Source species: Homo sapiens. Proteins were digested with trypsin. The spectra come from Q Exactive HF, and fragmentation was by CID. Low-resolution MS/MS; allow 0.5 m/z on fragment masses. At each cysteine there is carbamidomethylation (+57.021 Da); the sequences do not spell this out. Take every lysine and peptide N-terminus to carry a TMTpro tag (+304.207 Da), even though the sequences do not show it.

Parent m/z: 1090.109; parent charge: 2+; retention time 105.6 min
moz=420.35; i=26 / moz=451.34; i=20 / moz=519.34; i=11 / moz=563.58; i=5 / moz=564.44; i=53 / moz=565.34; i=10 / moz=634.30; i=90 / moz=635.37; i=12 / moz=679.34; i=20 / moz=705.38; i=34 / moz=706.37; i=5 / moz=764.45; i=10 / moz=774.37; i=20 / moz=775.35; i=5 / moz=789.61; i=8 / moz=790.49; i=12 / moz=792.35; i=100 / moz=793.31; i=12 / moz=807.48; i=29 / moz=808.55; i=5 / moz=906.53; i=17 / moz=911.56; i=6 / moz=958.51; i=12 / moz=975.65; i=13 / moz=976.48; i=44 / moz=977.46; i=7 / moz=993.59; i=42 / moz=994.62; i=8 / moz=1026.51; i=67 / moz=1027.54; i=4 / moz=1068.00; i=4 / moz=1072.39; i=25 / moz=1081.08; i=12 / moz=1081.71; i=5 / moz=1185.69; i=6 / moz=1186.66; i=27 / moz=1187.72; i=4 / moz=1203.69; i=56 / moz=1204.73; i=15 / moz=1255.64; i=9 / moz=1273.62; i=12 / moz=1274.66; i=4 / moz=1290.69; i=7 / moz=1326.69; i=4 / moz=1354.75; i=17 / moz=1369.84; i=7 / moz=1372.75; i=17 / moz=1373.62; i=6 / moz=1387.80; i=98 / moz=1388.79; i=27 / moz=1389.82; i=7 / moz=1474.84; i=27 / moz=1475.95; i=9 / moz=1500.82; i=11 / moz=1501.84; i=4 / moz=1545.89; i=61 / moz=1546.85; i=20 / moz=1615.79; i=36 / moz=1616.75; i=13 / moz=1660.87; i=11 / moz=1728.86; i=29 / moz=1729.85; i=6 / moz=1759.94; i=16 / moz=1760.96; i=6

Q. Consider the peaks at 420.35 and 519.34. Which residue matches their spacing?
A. The step is 98.99; valine (V) has residue mass 99.07 and matches it.

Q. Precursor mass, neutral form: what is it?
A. Subtract 1.00728 from the m/z and multiply the result by 2: 2178.203 Da.

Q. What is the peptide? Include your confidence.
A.
1. DVDASPSPLSVQDLK, probability 99%

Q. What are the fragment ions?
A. 451.34 -> y1, 564.44 -> y2, 679.34 -> y3, 807.48 -> y4, 906.53 -> y5, 993.59 -> y6, 1203.69 -> y8, 1290.69 -> y9, 1387.80 -> y10, 1474.84 -> y11, 1545.89 -> y12, 1660.87 -> y13, 1759.94 -> y14, 420.35 -> b1, 519.34 -> b2, 634.30 -> b3, 705.38 -> b4, 792.35 -> b5, 976.48 -> b7, 1186.66 -> b9, 1273.62 -> b10, 1372.75 -> b11, 1500.82 -> b12, 1615.79 -> b13, 1728.86 -> b14, 789.61 -> y4-H2O, 790.49 -> y4-NH3, 975.65 -> y6-H2O, 1185.69 -> y8-H2O, 1369.84 -> y10-H2O, 774.37 -> b5-H2O, 958.51 -> b7-H2O, 1255.64 -> b10-H2O, 1354.75 -> b11-H2O, 764.45 -> a5, 1081.08 -> prec-H2O²⁺, 565.34 -> y2 isotope, 635.37 -> b3 isotope, 706.37 -> b4 isotope, 793.31 -> b5 isotope, 808.55 -> y4 isotope, 977.46 -> b7 isotope, 994.62 -> y6 isotope, 1187.72 -> b9 isotope, 1204.73 -> y8 isotope, 1274.66 -> b10 isotope, 1373.62 -> b11 isotope, 1388.79 -> y10 isotope, 1475.95 -> y11 isotope, 1501.84 -> b12 isotope, 1546.85 -> y12 isotope, 1616.75 -> b13 isotope, 1729.85 -> b14 isotope, 1760.96 -> y14 isotope

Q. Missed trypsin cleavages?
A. Missed cleavages: none.

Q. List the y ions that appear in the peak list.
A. y1, y2, y3, y4, y5, y6, y8, y9, y10, y11, y12, y13 and y14.

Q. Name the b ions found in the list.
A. b1, b2, b3, b4, b5, b7, b9, b10, b11, b12, b13 and b14.